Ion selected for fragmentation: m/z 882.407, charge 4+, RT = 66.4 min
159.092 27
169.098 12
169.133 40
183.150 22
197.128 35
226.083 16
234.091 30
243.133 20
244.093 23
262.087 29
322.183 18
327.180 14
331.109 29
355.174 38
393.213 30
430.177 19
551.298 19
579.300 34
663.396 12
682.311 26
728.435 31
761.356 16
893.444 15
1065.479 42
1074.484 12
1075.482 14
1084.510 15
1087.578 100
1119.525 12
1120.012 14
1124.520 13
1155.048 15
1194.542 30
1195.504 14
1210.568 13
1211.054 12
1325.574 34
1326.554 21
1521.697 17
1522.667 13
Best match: SC[Propionamide]SVIEDDGLQAAFTTAHELGHVFNMPHDDAK (uncertain, 40%)
Measured neutral mass: 3525.599 Da
Peak labels: 234.091 a2 | 262.087 b2 | 331.109 b3-H2O | 430.177 b4-H2O | 682.311 y6 | 1065.479 b29(3+) | 1074.484 y9 | 1075.482 y19-NH3(2+) | 1119.525 y20(2+) | 1155.048 y21(2+) | 1210.568 y22-NH3(2+)

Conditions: The sample was obtained from Homo sapiens. Conditions of this sample: material: whole ejaculate; clinical group: healthy normozoospermic fertile. Enzymatic digestion was performed using trypsin. These spectra were measured on Q Exactive HF.